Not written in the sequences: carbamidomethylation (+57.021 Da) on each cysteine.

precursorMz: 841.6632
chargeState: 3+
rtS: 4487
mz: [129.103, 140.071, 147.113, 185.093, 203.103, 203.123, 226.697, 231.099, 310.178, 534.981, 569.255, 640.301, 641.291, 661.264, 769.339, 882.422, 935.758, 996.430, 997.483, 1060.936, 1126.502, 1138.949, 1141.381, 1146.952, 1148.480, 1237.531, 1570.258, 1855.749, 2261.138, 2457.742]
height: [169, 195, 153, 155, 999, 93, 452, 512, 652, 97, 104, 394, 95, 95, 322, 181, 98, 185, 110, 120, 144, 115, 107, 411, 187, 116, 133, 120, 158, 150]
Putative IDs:
1. TEGDEEAEEEQEENLEASGDYK and a sodium ion in place of a proton (+21.982 Da), position not fixed by the fragments: about even, 40%
Observed mass: 2521.968 Da
Fragment assignments: y1-H2O = 129.103; y1 = 147.113; a2 = 203.103; b2 = 231.099; y2 = 310.178; y5 = 569.255; y6 = 640.301; y7 = 769.339; y8 = 882.422; y18^2 = 1060.936; b10 = 1141.381; y20^2 = 1146.952; y11-NH3 = 1237.531

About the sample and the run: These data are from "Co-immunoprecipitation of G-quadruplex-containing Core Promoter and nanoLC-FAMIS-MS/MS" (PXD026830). Organism of origin: Homo sapiens. The study asks how G-quadruplex structures in core promoter DNA influence transcription by identifying nuclear proteins that bind a biotin-labeled G4-forming core promoter DNA. Pull-downs with HEK293T nuclear extract were done with or without the G4-stabilizing ligand TMPyP4 (20 µM). The protease used was trypsin. The fragmentation method was HCD, and the measurements were made on Orbitrap Exploris 480.